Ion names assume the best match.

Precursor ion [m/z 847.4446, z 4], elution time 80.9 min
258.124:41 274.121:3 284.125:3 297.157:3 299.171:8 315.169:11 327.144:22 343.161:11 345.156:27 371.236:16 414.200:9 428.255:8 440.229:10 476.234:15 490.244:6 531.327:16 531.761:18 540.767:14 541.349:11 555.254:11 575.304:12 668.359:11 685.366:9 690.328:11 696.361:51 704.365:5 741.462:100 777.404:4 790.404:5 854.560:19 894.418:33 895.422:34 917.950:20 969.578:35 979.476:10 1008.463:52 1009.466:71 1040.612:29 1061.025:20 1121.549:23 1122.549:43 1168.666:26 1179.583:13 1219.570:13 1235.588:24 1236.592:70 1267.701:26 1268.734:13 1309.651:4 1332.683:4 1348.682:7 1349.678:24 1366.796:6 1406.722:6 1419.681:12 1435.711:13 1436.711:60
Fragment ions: 284.125 is int PGE; 299.171 is int VQA; 371.236 is y7++; 414.200 is int VQAD; 490.244 is b9++; 531.327 is y5; 531.761 is b10-H2O++; 540.767 is b10++; 696.361 is b6; 741.462 is y7; 854.560 is y8; 917.950 is b17++; 969.578 is y9; 979.476 is b9; 1040.612 is y10; 1168.666 is y11; 1179.583 is b11; 1366.796 is y13; 1406.722 is b13
Peptide call: RHSLAMPGETVLNGNQEWVVQADLPLTAAIR
Confidence: 90%
Mods: none; Elemental formula: C148H240N44O45S; Protein: Kazrin (Kazn, Q69ZS8); Species: Mus musculus; Observed mass: 3385.749 Da; Order not fixed by the main ion series: R1-M6, P7-E9, L12-N13, G14-E17, P25-L26, T27-R31
Likely co-fragmented peptide: AWSLNLNGFDVEEAK (2+), giving 258.124 is b2; 345.156 is b3; 476.234 is y4; 575.304 is y5; 685.366 is b6; 690.328 is y6; 894.418 is y8; 1008.463 is y9; 1121.549 is y10; 1235.588 is y11; 1348.682 is y12; 1435.711 is y13

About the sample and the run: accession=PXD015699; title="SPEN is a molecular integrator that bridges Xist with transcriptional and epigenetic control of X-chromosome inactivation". Material from Mus musculus was analysed. Digestion enzyme: trypsin. Recorded with HCD fragmentation (instrument: Q Exactive HF-X).